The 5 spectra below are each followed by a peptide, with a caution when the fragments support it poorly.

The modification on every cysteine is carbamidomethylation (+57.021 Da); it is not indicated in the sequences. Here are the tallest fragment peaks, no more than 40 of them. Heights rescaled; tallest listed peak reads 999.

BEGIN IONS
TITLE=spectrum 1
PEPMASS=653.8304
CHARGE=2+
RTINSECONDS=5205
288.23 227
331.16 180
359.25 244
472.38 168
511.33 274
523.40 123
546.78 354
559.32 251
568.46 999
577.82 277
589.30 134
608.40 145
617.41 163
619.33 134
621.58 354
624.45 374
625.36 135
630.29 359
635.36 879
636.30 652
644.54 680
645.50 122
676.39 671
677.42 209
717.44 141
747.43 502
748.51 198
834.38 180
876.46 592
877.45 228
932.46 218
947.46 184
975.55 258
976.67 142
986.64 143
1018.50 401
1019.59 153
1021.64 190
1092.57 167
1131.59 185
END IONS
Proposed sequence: AVCVEAGM[Oxidation]IALR isolated at M+1 (probable)
Fragment annotation: 288.23 = y_2; 359.25 = y_3; 472.38 = y_4; 619.33 = y_5; 676.39 = y_6; 747.43 = y_7; 876.46 = y_8; 975.55 = y_9; 568.46 = y_10++; 331.16 = b_3; 559.32 = b_5; 630.29 = b_6; 834.38 = b_8; 947.46 = b_9; 1018.50 = b_10; 1131.59 = b_11; 644.54 = precursor-H2O++; 677.42 = y_6 isotope; 748.51 = y_7 isotope; 877.45 = y_8 isotope; 976.67 = y_9 isotope; 1019.59 = b_10 isotope

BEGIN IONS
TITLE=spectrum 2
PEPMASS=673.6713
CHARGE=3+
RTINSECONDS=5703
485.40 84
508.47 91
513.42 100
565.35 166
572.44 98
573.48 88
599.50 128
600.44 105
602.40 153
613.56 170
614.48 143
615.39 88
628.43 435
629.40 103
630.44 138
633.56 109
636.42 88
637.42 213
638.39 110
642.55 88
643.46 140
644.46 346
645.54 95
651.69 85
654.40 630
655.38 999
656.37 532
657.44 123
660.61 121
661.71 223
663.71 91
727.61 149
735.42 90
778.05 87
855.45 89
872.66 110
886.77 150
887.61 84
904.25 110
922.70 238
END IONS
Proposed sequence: not identified

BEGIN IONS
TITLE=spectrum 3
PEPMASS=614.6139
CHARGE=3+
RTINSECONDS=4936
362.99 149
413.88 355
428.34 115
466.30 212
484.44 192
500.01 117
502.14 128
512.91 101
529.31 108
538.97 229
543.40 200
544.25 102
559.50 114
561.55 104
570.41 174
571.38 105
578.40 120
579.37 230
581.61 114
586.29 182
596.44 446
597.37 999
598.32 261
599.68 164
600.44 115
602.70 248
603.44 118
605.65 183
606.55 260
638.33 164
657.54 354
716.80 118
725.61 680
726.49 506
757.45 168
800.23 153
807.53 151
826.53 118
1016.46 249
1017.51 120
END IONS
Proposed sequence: [Formyl]-SLYHDISGDTSGDYRK (probable)
Fragment annotation: 466.30 = y_3; 638.33 = y_5; 826.53 = y_7; 413.88 = y_7++; 543.40 = y_10++; 599.68 = y_11++; 657.54 = y_12++; 807.53 = y_14++; 529.31 = b_4; 757.45 = b_6; 1016.46 = b_9; 559.50 = b_10++; 602.70 = b_11++; 500.01 = y_9++ or b_9-H2O++; 725.61 = y_13++ or y_6; 1017.51 = b_9 isotope

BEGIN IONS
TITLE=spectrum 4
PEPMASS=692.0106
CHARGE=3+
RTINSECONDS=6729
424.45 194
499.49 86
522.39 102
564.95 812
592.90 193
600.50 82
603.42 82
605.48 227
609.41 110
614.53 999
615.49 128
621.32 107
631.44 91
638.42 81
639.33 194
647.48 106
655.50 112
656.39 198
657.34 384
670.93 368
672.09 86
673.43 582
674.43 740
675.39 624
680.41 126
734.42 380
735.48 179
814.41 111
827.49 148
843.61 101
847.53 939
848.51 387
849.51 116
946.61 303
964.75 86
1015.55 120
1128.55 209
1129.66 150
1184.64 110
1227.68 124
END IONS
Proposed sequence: VENQEN[Deamidated]VSNLVIEDTELK (possible); else VEN[Deamidated]QENVSNLVIEDTELK (unlikely); else VENQENVSN[Deamidated]LVIEDTELK (unlikely); else VENQ[Deamidated]ENVSNLVIEDTELK (unlikely)
Fragment annotation under the best match: 605.48 = y_5; 734.42 = y_6; 847.53 = y_7; 424.45 = y_7++; 946.61 = y_8; 680.41 = y_12++; 814.41 = b_7; 1015.55 = b_9; 1128.55 = b_10; 564.95 = b_10++; 1227.68 = b_11; 614.53 = b_11++; 670.93 = b_12++; 843.61 = b_15++; 964.75 = b_17++; 499.49 = b_9-H2O++; 848.51 = y_7 isotope; 1129.66 = b_10 isotope

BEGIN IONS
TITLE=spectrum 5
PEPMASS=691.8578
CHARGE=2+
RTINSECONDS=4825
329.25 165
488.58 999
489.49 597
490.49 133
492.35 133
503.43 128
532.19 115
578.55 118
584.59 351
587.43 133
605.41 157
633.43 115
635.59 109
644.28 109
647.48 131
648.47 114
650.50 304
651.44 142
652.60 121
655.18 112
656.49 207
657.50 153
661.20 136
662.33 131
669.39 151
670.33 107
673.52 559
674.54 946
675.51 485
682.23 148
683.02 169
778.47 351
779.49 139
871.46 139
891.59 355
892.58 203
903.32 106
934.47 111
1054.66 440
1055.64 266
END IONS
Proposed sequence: NTLYLQM[Oxidation]NSLR[Methyl] (probable)
Fragment annotation: 503.43 = y_4; 650.50 = y_5; 778.47 = y_6; 891.59 = y_7; 1054.66 = y_8; 584.59 = y_9++; 329.25 = b_3; 492.35 = b_4; 605.41 = b_5; 633.43 = y_5-NH3; 587.43 = b_5-H2O; 683.02 = precursor-H2O++; 651.44 = y_5 isotope; 779.49 = y_6 isotope; 892.58 = y_7 isotope; 1055.64 = y_8 isotope

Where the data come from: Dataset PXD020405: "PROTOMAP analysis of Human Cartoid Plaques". In terms of species, the sample is from Homo sapiens. Proteolytic enzyme: trypsin. Fragmentation was carried out by CID. Fragment tolerance: 0.5 m/z.